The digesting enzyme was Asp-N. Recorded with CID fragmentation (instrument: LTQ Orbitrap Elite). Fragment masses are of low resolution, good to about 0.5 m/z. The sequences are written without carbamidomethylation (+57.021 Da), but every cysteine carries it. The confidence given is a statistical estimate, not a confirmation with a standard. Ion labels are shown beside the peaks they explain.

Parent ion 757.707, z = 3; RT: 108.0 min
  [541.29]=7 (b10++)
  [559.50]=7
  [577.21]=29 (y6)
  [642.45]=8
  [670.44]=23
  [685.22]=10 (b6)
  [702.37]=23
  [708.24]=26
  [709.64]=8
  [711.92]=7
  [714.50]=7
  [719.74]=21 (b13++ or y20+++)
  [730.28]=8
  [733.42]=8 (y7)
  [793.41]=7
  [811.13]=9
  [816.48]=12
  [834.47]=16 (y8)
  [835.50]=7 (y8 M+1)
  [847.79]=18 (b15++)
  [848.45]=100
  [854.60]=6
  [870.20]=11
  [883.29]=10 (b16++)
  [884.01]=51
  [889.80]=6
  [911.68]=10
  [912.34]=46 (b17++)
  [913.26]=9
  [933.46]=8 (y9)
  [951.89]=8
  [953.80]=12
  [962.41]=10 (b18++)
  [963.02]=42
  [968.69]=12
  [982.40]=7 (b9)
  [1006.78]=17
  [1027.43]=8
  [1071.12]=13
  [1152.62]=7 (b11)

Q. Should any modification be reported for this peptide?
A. Nope.

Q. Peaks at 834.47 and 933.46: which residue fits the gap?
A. Here the gap is 98.99, a match for valine (V) with its residue mass of 99.07.

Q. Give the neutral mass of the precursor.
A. The expression (m/z − 1.00728) × 3 evaluates to 2270.099 Da.

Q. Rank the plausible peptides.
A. DHVEGFAPEVAWVTRAGTSEL
Conf.: secure, 99%

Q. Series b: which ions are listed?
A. b6, b9, b10, b11, b15, b16, b17 and b18.

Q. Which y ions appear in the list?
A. y6, y7, y8 and y9.